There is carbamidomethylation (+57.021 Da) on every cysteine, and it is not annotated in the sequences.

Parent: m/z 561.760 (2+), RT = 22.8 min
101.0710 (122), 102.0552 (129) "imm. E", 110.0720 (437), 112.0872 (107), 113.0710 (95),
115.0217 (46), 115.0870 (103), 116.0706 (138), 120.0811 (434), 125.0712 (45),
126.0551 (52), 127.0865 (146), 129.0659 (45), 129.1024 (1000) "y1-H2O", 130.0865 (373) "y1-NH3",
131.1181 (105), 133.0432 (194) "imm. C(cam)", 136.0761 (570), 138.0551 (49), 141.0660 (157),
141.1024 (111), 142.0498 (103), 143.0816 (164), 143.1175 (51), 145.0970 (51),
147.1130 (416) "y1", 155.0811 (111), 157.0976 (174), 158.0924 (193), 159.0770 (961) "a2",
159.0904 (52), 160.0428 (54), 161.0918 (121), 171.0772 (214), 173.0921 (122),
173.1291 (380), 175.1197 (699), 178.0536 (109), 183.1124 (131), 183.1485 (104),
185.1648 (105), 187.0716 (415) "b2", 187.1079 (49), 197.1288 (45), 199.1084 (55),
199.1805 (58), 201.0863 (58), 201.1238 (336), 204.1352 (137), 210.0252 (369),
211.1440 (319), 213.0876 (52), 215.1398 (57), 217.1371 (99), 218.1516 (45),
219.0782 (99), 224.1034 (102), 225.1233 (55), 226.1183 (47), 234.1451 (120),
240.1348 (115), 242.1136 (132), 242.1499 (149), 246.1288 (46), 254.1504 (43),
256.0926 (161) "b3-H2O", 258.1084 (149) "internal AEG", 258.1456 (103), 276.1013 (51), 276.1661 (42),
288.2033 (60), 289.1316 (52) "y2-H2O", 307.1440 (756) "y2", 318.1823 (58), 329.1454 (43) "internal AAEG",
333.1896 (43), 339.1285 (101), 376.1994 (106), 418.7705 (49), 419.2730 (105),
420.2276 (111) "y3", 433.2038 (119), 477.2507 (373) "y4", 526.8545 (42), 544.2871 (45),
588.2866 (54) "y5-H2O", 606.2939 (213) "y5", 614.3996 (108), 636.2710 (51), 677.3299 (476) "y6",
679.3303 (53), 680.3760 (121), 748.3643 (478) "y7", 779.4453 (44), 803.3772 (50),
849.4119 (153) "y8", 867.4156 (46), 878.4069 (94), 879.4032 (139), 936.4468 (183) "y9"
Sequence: N[+0.9840]ASTAAEGLCK, 99%
PTMs: deamidation on N1
Elemental formula: C44H75N13O19S
Monoisotopic mass: 1121.5023 Da
Matched intensity: 40%
Bonds covered: 9 of 10
Protein match: Dynein axonemal heavy chain 7 (DNAH7, Q8WXX0)
Protein's organism: Homo sapiens

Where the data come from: The sample material stems from Homo sapiens. The sample: material: ejaculated spermatozoa. enzyme=trypsin. Acquired with HCD fragmentation.